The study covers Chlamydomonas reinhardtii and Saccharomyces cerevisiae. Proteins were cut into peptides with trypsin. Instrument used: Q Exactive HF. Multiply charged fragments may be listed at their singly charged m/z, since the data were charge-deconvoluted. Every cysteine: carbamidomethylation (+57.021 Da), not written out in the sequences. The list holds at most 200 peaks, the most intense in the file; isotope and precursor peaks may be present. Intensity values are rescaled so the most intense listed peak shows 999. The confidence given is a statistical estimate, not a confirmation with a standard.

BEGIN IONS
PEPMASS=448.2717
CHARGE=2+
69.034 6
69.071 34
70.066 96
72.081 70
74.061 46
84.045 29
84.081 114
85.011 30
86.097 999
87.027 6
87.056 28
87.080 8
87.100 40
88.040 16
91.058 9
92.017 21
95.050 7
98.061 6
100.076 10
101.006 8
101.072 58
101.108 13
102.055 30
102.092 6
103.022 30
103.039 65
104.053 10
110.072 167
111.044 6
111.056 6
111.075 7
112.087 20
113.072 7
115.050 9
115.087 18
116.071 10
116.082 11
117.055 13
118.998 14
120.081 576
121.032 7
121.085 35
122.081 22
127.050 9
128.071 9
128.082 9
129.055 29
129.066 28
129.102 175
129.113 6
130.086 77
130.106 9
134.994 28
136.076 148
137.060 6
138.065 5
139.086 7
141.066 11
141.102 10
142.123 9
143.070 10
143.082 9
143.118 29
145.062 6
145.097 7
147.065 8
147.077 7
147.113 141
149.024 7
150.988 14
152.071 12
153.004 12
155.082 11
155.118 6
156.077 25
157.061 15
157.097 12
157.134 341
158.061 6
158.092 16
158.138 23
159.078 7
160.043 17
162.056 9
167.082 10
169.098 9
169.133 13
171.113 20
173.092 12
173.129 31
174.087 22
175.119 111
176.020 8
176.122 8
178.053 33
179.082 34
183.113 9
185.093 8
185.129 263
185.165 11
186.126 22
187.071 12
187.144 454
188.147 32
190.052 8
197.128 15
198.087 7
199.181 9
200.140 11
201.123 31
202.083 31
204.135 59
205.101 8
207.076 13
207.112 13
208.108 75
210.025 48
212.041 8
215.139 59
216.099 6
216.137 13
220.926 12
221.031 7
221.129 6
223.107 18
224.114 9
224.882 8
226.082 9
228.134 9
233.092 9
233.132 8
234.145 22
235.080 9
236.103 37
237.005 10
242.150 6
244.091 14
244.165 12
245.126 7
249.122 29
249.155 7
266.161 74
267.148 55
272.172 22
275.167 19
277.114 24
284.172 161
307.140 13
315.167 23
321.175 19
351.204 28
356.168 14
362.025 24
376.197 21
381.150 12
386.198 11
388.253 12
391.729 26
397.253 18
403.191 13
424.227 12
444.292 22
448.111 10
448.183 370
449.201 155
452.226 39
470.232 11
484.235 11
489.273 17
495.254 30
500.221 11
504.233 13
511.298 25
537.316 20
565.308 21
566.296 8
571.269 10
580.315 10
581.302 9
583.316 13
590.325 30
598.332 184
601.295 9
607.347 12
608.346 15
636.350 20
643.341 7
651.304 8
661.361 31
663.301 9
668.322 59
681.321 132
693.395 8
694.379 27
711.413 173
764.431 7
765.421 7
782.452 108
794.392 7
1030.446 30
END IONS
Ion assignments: 147.113 = y1, 284.172 = y2, 397.253 = y3, 511.298 = y4, 598.332 = y5, 711.413 = y6, 782.452 = y7, 391.729 = y7 2+, 185.129 = b2, 129.102 = y1-H2O, 130.086 = y1-NH3, 266.161 = y2-H2O, 267.148 = y2-NH3, 580.315 = y5-H2O, 581.302 = y5-NH3, 765.421 = y7-NH3, 157.134 = a2, 173.129 = int(IS-CO), 174.087 = int(SN-CO), 183.113 = int(IS-H2O), 200.140 = int(NL-CO), 201.123 = int(IS), 202.083 = int(SN), 228.134 = int(NL), 315.167 = int(ISN), 452.226 = int(SNLH), 84.081 = Imm-K-NH3, 86.097 = Imm-L/I, 87.056 = Imm-N, 101.108 = Imm-K, 110.072 = Imm-H, 111.075 = Imm-H M+1, 130.106 = y1-H2O M+1, 158.138 = a2 M+1
Interpretation: IAISNLHK (confidence 99%)
Modifications: none
Theoretical neutral mass: 894.5287 Da
Precursor error: +0.2 ppm
Bond coverage: 7 of 7
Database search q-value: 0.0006